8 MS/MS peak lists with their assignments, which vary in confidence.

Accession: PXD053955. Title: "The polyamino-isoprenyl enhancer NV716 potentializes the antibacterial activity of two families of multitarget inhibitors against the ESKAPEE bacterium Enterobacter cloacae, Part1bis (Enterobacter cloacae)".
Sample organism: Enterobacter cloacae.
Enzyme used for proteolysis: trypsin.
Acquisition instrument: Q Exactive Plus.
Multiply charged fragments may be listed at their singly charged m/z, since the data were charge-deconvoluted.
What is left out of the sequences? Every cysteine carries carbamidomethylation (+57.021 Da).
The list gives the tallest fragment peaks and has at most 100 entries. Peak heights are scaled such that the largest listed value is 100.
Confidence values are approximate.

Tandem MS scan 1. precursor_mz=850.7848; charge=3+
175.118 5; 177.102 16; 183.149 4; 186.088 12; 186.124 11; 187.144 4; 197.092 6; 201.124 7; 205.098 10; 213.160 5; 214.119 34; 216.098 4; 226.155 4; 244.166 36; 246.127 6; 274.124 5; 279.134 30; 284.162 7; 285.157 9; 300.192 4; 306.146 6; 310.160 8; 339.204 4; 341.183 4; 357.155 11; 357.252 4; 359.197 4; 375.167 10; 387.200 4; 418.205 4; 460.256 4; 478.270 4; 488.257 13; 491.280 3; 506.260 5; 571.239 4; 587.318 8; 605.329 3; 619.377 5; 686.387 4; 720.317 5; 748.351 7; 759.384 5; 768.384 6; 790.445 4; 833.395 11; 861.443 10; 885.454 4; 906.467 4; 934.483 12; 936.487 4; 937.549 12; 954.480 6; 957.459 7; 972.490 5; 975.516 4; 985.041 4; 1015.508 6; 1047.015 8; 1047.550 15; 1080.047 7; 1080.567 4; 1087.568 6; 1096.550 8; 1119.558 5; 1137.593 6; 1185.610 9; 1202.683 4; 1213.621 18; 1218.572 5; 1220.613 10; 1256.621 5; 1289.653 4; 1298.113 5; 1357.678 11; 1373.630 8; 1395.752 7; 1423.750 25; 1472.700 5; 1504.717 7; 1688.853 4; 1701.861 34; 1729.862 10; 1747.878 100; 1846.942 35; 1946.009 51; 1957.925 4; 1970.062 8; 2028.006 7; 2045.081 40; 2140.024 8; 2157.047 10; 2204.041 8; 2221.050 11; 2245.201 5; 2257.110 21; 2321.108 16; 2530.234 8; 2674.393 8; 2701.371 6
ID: GFTSLVVVPVGHHSVEDFNATLPK, 98%
PTMs: none; Monoisotopic mass: 2549.3278 Da; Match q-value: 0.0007
Assigned peaks: 177.102 is a2; 205.098 is b2; 226.155 is y2-H2O; 244.166 is y2; 300.192 is int SLV; 306.146 is b3; 357.252 is y3; 375.167 is b4-H2O; 478.270 is a5; 488.257 is b5-H2O; 506.260 is b5; 587.318 is b6-H2O; 605.329 is b6; 686.387 is b7-H2O; 790.445 is y7; 954.480 is b18²⁺; 1047.015 is b20²⁺; 1220.613 is y11; 1357.678 is y12; 1729.862 is y16-H2O; 1747.878 is y16; 1846.942 is y17; 1946.009 is y18; 2045.081 is y19; 2245.201 is y21

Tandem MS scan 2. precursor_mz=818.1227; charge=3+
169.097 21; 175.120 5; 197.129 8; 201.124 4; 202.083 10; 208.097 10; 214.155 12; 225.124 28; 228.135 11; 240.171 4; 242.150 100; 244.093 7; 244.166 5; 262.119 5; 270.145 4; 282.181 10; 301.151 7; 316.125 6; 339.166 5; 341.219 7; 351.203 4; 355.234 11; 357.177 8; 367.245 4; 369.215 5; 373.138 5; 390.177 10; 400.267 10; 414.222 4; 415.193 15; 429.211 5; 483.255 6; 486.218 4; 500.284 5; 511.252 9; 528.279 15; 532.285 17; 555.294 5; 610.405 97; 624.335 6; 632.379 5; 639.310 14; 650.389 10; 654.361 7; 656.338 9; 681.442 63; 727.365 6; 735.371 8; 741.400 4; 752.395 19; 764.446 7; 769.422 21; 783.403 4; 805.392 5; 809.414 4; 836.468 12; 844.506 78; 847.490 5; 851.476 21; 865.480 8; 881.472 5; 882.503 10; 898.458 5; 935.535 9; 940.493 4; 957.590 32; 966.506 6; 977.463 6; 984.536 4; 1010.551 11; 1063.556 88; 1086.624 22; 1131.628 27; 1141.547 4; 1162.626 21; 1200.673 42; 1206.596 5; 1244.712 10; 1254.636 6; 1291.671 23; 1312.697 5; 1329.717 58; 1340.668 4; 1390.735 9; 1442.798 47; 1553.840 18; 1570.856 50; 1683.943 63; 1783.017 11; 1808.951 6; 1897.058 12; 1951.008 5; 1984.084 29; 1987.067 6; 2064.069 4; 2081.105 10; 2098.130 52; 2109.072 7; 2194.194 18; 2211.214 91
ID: LQINSNVLQIENELYAPIRPK, 99%
PTMs: none; Monoisotopic mass: 2451.3486 Da; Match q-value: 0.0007
Assigned peaks: 169.097 is int AP; 202.083 is int NS; 214.155 is a2; 225.124 is b2-NH3; 228.135 is int IN; 242.150 is b2; 244.093 is int EN; 244.166 is y2; 282.181 is int API; 301.151 is int SNV; 316.125 is int NSN; 339.166 is int IEN-H2O; 341.219 is y6²⁺; 355.234 is b3; 357.177 is int IEN; 367.245 is int PIR; 373.138 is int ENE; 400.267 is y3; 415.193 is int NSNV; 429.211 is int INSN; 486.218 is int IENE; 610.405 is y5; 681.442 is y6; 752.395 is b7-NH3; 769.422 is b7; 844.506 is y7; 865.480 is b8-NH3; 882.503 is b8; 957.590 is y8; 1086.624 is y9; 1200.673 is y10; 1312.697 is y11-NH3; 1329.717 is y11; 1442.798 is y12; 1553.840 is y13-NH3; 1570.856 is y13; 1683.943 is y14; 1783.017 is y15; 1897.058 is y16; 1984.084 is y17; 2081.105 is y18-NH3; 2098.130 is y18; 2194.194 is y19-NH3; 2211.214 is y19

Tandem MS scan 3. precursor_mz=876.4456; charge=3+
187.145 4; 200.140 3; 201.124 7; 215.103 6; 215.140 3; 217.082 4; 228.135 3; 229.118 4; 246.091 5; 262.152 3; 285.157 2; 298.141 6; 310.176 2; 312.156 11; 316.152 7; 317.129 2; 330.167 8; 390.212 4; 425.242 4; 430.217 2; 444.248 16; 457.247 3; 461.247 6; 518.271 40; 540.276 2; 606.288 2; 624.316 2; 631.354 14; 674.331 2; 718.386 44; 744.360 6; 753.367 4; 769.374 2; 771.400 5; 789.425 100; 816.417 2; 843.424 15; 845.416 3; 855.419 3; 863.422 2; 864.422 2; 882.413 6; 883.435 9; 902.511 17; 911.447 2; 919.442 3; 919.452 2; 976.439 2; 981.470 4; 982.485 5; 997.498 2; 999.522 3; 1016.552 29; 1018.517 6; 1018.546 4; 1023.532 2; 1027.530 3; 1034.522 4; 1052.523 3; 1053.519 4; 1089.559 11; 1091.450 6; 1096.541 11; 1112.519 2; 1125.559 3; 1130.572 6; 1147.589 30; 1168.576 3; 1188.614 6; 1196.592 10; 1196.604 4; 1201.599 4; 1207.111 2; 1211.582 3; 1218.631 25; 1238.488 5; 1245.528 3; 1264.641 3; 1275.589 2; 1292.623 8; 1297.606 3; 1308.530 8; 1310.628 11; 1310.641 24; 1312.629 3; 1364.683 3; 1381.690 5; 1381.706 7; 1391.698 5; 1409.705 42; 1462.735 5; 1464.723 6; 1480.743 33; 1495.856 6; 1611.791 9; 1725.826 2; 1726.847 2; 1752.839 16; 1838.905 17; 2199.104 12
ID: VDTIEERPGGAANVAMNIASLGAQSR, 99%
PTMs: none; Monoisotopic mass: 2626.3133 Da; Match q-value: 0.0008
Assigned peaks: 187.145 is int TI-CO; 200.140 is int NI-CO; 201.124 is int SL; 215.103 is b2; 215.140 is int TI; 217.082 is int DT; 228.135 is int NI; 246.091 is int MN; 262.152 is y2; 285.157 is int ANV; 298.141 is b3-H2O; 312.156 is int DTI-H2O; 316.152 is b3; 317.129 is int AMN; 330.167 is int DTI; 390.212 is y3; 461.247 is y4; 518.271 is y5; 631.354 is y6; 718.386 is y7; 771.400 is y23³⁺; 789.425 is y8; 843.424 is b7; 863.422 is b17²⁺; 902.511 is y9; 911.447 is b18-NH3²⁺; 997.498 is b9; 999.522 is y10-NH3; 1016.552 is y10; 1125.559 is b11; 1130.572 is y11-NH3; 1147.589 is y11; 1196.592 is b12; 1201.599 is y12-NH3; 1207.111 is y24²⁺; 1218.631 is y12; 1264.641 is y25²⁺; 1292.623 is b13-H2O; 1310.628 is b13; 1381.706 is a14; 1391.698 is b14-H2O; 1409.705 is b14; 1462.735 is b15-H2O; 1480.743 is b15; 1611.791 is b16; 1725.826 is b17; 1838.905 is b18; 2199.104 is y22

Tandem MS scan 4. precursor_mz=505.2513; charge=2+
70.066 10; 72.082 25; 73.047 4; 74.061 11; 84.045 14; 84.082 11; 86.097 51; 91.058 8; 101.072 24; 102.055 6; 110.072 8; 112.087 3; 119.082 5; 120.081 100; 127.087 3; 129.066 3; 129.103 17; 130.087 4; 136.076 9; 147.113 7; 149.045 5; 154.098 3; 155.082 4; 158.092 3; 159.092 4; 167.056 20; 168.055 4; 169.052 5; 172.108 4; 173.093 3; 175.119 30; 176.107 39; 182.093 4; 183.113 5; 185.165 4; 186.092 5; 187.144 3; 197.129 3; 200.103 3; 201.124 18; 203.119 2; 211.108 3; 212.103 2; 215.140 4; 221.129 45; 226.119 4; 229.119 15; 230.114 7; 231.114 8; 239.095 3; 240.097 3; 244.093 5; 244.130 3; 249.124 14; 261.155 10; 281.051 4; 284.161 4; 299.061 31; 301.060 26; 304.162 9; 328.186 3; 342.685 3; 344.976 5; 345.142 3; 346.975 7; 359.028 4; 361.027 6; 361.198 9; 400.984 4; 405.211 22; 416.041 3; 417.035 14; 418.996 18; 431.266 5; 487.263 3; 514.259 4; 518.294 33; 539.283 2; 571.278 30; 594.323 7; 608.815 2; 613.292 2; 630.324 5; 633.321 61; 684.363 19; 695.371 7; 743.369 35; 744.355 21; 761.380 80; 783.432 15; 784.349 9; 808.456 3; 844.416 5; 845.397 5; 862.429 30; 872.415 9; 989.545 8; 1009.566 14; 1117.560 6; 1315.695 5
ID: FTQDLTER, 99%
PTMs: none; Monoisotopic mass: 1008.4876 Da; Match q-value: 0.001
Assigned peaks: 74.061 is imm. T; 84.045 is imm. E-H2O; 86.097 is imm. L/I; 101.072 is imm. Q; 102.055 is imm. E; 112.087 is imm. R-NH3; 120.081 is imm. F; 158.092 is y1-NH3; 175.119 is y1; 187.144 is int LT-CO; 197.129 is int LT-H2O; 201.124 is int DL-CO; 212.103 is int TQ-H2O; 215.140 is int LT; 221.129 is a2; 229.119 is int DL; 230.114 is int TQ; 231.114 is b2-H2O; 244.093 is int QD; 249.124 is b2; 304.162 is y2; 345.142 is int TQD; 405.211 is y3; 518.294 is y4; 633.321 is y5; 743.369 is y6-H2O; 744.355 is y6-NH3; 761.380 is y6; 844.416 is y7-H2O; 845.397 is y7-NH3; 862.429 is y7

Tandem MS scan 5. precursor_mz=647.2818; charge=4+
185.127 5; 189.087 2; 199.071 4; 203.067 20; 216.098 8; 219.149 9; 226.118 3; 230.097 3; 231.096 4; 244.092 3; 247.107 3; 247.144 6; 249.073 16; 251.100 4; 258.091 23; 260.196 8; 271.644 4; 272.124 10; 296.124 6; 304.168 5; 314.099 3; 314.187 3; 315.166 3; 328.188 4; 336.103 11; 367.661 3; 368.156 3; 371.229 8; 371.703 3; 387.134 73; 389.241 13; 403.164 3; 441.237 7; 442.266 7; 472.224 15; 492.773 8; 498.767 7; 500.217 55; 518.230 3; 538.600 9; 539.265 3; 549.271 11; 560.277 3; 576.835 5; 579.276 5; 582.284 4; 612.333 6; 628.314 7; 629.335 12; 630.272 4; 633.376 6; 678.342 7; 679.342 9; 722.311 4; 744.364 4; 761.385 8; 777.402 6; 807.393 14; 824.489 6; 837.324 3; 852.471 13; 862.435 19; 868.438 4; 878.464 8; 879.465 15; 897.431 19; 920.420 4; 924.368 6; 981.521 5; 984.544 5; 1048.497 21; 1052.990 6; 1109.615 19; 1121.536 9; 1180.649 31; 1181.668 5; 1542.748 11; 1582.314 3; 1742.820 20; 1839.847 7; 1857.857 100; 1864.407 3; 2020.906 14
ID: RFHTLSGGKPQM[Oxidation]EGAEDYTESDD, 99%
PTMs: oxidation on M12; Monoisotopic mass: 2585.0976 Da; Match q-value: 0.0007
Assigned peaks: 249.073 is y2; 271.644 is b4²⁺; 315.166 is int LSGG; 328.188 is b5²⁺; 336.103 is y3; 371.703 is b6²⁺; 441.237 is b3; 492.773 is b9²⁺; 538.600 is b15³⁺; 807.393 is b15²⁺; 920.420 is b17-H2O²⁺; 984.544 is b9; 1052.990 is b19-NH3²⁺; 1542.748 is b14; 1742.820 is b16; 1839.847 is b17-H2O; 1857.857 is b17; 2020.906 is b18

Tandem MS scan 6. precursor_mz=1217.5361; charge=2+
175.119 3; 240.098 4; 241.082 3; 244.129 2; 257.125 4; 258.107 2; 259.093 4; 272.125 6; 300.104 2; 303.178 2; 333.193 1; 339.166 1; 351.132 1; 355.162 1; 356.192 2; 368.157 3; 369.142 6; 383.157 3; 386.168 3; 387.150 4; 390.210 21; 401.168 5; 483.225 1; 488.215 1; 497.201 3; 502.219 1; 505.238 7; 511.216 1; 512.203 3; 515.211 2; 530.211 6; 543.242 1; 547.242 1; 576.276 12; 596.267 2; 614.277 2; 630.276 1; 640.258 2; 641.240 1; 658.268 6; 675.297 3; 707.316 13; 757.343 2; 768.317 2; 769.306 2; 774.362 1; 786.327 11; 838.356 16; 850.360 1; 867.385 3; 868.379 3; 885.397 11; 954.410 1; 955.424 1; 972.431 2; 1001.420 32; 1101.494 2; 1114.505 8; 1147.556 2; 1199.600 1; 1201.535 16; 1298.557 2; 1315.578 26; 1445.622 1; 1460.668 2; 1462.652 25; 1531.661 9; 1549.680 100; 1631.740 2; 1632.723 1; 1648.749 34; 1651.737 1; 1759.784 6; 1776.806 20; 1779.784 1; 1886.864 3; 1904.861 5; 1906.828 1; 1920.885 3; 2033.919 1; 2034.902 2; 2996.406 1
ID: DGVEEQQVSFNSIYMMADSGAR, 99%
PTMs: none; Monoisotopic mass: 2433.0577 Da; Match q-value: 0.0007
Assigned peaks: 175.119 is y1; 240.098 is int EQ-H2O; 241.082 is int EE-H2O; 244.129 is a3; 257.125 is int QQ; 258.107 is int EQ; 259.093 is int EE; 272.125 is b3; 303.178 is y3; 356.192 is int QQV; 368.157 is int EQQ-H2O; 369.142 is int EEQ-H2O; 383.157 is b4-H2O; 386.168 is int EQQ; 387.150 is int EEQ; 390.210 is y4; 401.168 is b4; 488.215 is y5-NH3; 505.238 is y5; 512.203 is b5-H2O; 515.211 is int EEQQ; 530.211 is b5; 576.276 is y6; 630.276 is a6; 640.258 is b6-H2O; 641.240 is b6-NH3; 658.268 is b6; 707.316 is y7; 768.317 is b7-H2O; 769.306 is b7-NH3; 786.327 is b7; 838.356 is y8; 867.385 is b8-H2O; 885.397 is b8; 954.410 is b9-H2O; 972.431 is b9; 1001.420 is y9; 1101.494 is b10-H2O; 1114.505 is y10; 1201.535 is y11; 1298.557 is y12-NH3; 1315.578 is y12; 1445.622 is y13-NH3; 1462.652 is y13; 1531.661 is y14-H2O; 1549.680 is y14; 1648.749 is y15; 1759.784 is y16-NH3; 1776.806 is y16; 1886.864 is y17-H2O; 1904.861 is y17; 2033.919 is y18

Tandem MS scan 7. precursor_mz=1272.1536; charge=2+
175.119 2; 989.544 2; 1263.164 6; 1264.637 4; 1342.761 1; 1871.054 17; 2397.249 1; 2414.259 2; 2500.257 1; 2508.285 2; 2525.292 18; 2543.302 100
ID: EQWNDANNVLTLRPGVVIGYER, 30%; EQWNDANNVLTIRPGVVIGYER, 30%
The sequence fits with Ile and with Leu.
Assigned peaks for the leading candidate: 175.119 is y1; 989.544 is y9; 1263.164 is prec-H2O²⁺; 1342.761 is y12-NH3; 1871.054 is y17; 2397.249 is y21-NH3; 2414.259 is y21; 2543.302 is prec

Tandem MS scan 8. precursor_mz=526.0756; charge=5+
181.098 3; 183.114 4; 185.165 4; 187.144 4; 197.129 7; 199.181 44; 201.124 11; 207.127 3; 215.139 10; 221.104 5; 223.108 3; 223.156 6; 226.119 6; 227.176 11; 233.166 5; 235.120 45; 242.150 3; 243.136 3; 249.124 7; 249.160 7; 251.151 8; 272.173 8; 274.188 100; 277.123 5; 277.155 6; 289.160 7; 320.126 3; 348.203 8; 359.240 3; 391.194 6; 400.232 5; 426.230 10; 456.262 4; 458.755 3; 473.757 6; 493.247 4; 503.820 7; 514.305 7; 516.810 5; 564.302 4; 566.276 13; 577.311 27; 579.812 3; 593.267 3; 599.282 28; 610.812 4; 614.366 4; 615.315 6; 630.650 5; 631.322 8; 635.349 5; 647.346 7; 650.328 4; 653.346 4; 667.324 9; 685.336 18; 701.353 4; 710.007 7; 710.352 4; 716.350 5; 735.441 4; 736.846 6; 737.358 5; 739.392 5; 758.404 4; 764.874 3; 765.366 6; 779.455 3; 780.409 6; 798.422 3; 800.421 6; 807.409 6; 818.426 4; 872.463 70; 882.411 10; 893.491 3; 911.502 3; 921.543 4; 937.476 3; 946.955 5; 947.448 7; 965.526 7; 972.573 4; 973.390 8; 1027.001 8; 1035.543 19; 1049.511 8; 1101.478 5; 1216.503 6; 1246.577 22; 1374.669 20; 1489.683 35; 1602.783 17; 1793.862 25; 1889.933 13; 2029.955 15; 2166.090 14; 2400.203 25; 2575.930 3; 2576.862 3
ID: IIPHIYSSIIDKDSGDTRPEDVR, 99%
PTMs: none; Monoisotopic mass: 2625.3398 Da; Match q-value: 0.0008
Assigned peaks: 183.114 is int SI-H2O; 199.181 is a2; 201.124 is int SI; 207.127 is int PH-CO; 223.156 is int HI-CO; 227.176 is b2; 235.120 is int PH; 249.160 is int IY-CO; 251.151 is int HI; 274.188 is y2; 277.155 is int IY; 348.203 is int IPH; 456.262 is b8²⁺; 566.276 is y10²⁺; 615.315 is y5; 630.650 is y17³⁺; 685.336 is int PHIYSS; 736.846 is y13-NH3²⁺; 872.463 is y7; 893.491 is b8-H2O; 911.502 is b8; 1027.001 is y18²⁺; 1246.577 is y11; 1374.669 is y12; 1489.683 is y13; 1602.783 is y14; 1889.933 is y17; 2166.090 is y19; 2400.203 is y21